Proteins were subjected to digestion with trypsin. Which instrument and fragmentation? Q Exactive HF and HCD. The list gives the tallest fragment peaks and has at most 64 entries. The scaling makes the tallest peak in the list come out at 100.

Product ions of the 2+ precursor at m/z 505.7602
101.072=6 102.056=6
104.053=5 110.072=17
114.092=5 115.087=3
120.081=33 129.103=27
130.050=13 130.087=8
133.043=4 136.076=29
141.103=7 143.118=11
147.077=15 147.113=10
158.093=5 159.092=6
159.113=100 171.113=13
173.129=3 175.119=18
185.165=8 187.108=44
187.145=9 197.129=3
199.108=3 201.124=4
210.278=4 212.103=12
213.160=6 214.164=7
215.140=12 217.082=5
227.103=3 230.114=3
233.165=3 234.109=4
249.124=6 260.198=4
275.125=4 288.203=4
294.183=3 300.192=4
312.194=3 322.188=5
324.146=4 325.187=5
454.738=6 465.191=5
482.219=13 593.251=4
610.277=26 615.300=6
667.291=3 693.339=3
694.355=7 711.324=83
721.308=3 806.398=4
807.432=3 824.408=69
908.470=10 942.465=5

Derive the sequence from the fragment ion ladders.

Precursor m/z = 505.7602, charge = 2+, neutral mass = 1009.506 Da.

y-ion series, C-terminus onward, starting at 19.018 (water plus a proton):
y1 175.119: +156.101 = R
y2 322.188: +147.069 = F
y3 482.219: +160.031 = C(+57.02)
y4 610.277: +128.058 = Q
y5 711.324: +101.047 = T
y6 824.408: +113.084 = L/I
From the final y ion to the full peptide (MH+): 186.11 = a mass that would fit S + V

b series, read from the N-terminus, starting from a proton (1.007):
b2 187.108: +186.101 = a mass that would fit S + V
b3 300.192: +113.084 = L/I

Result: [186.101]LTQC[Carbamidomethyl]FR, incomplete where a mass is shown. I and L are not distinguished.

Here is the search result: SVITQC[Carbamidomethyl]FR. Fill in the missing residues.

- SV: calculated 186.100, observed 186.101
Peptide mass: 1009.502 Da (calculated).

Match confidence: confident, 99%
Fragment ions: 175.119 y1 | 322.188 y2 | 482.219 y3 | 610.277 y4 | 711.324 y5 | 824.408 y6 | 187.108 b2 | 300.192 b3 | 158.093 y1-NH3 | 465.191 y3-NH3 | 593.251 y4-NH3 | 806.398 y6-H2O | 159.113 a2 | 185.165 int(VI-CO) | 187.145 int(IT-CO) | 197.129 int(IT-H2O) | 212.103 int(TQ-H2O) | 213.160 int(VI) | 215.140 int(IT) | 230.114 int(TQ) | 101.072 imm(Q) | 120.081 imm(F) | 133.043 imm(C(cam))